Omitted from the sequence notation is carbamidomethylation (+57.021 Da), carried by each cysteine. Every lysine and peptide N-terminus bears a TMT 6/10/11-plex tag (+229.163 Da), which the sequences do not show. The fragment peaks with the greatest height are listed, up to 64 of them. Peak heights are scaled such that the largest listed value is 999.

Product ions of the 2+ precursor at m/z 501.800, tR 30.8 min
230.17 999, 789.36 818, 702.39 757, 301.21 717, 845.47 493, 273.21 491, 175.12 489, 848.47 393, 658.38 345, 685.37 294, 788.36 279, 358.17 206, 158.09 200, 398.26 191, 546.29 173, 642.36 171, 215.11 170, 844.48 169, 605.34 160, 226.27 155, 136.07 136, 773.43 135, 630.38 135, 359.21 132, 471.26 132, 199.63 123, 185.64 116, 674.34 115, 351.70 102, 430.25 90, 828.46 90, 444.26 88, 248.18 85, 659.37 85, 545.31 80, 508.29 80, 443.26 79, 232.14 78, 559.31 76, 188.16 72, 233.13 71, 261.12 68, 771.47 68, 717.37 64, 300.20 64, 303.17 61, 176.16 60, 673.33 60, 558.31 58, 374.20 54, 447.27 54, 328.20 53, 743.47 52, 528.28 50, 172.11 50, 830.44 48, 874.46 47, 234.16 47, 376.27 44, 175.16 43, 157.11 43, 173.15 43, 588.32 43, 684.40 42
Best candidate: APPYLGR (confidence 99%)
Modifications: only the fixed ones; Calculated monoisotopic mass: 1001.5861 Da; Explained intensity: 55%; Cleavages seen: 6 of 6; Stretches of unproven order: none
Fragment annotation: 175.12 y1 | 232.14 y2 | 508.29 y4 | 605.34 y5 | 303.17 y5++ | 702.39 y6 | 351.70 y6++ | 301.21 b1 | 398.26 b2 | 658.38 b4 | 157.11 y1-H2O | 158.09 y1-NH3 | 215.11 y2-NH3 | 328.20 y3-NH3 | 685.37 y6-NH3 | 273.21 a1 | 630.38 a4 | 233.13 PY-CO internal | 261.12 PY internal | 358.17 PPY internal | 374.20 PYL internal | 471.26 PPYL internal | 528.28 PPYLG internal | 136.07 Imm-Y | 230.17 intact tag

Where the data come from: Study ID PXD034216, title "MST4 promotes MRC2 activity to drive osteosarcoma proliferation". The material is from Homo sapiens. Recorded for this sample: strain: SaOS-2; material: osteosarcoma cells; tmt mix: MST4 overexpression and empty vector control, three replicates each. Digestion enzyme: trypsin. Spectra were acquired by HCD fragmentation; the instrument was Orbitrap Fusion.